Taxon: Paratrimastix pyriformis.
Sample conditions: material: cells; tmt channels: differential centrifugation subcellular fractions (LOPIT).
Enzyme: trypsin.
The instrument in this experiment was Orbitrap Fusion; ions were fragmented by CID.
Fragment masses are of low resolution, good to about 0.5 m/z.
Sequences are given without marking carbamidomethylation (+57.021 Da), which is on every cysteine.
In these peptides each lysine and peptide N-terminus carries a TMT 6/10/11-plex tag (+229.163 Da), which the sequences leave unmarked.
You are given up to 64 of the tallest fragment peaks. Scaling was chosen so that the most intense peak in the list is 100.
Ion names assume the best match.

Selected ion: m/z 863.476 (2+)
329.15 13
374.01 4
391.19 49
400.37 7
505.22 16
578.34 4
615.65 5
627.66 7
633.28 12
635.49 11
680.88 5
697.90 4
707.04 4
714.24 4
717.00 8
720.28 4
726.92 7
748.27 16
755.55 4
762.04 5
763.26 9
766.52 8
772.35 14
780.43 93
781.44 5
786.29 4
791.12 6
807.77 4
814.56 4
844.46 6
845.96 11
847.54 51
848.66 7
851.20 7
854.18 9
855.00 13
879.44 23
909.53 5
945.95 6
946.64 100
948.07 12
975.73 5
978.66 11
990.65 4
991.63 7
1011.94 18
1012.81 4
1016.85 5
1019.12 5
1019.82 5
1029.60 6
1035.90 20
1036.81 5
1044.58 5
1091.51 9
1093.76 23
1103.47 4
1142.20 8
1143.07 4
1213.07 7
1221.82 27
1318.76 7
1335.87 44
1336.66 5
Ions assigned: {"y3": 391.19, "y4": 505.22, "y5": 633.28, "y6": 780.43, "y7": 879.44, "y8": 978.66, "y9": 1091.51, "b3": 635.49, "b4": 748.27, "b5": 847.54, "b6": 946.64, "b7": 1093.76, "b8": 1221.82, "b9": 1335.87, "y6-NH3": 763.26, "b9-NH3": 1318.76, "y6 13C": 781.44, "b5 13C": 848.66}
Potential peptides:
1. EYLLVVFQNPQF (99%)
Modifications: only the fixed ones
Molecular formula: C81[13C]4H125N16[15N]O21
Calculated monoisotopic mass: 1724.9340 Da
Explained intensity: 63%
Organism: Paratrimastix pyriformis
Observed mass: 1724.937 Da
Order not shown by the fragments: E1-L3, P10-F12